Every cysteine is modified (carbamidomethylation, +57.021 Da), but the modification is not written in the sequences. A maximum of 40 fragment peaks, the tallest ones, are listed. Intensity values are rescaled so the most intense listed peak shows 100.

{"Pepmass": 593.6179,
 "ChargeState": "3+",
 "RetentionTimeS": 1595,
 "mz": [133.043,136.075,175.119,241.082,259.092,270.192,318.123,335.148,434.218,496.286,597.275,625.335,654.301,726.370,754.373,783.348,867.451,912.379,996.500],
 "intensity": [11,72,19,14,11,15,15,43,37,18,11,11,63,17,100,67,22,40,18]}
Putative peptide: RIPEEELEEGYVCR
Confidence: very high, 99%
Elemental formula: C75H119N21O27S
Calculated monoisotopic mass: 1777.8305 Da
Mass error: +0.8 ppm
Bond coverage: 11 of 13
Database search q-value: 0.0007
Source protein: Venom protein (A0A646QCE5)
Measured neutral mass: 1777.832 Da
Assignments: immonium C(cam) = 133.043, immonium Y = 136.075, y1 = 175.119, int(EE-H2O) = 241.082, int(EE) = 259.092, b2 = 270.192, y2-NH3 = 318.123, y2 = 335.148, y3 = 434.218, b4 = 496.286, y4 = 597.275, b5 = 625.335, y5 = 654.301, b6 = 754.373, y6 = 783.348, b7 = 867.451, y7 = 912.379, b8 = 996.500

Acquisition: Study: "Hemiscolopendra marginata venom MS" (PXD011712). Derived from Hemiscolopendra marginata. Conditions of this sample: material: whole venom; treatment: spiked with E. coli protein standards. Protein cleavage by trypsin. Mass spectrometer used: Q Exactive.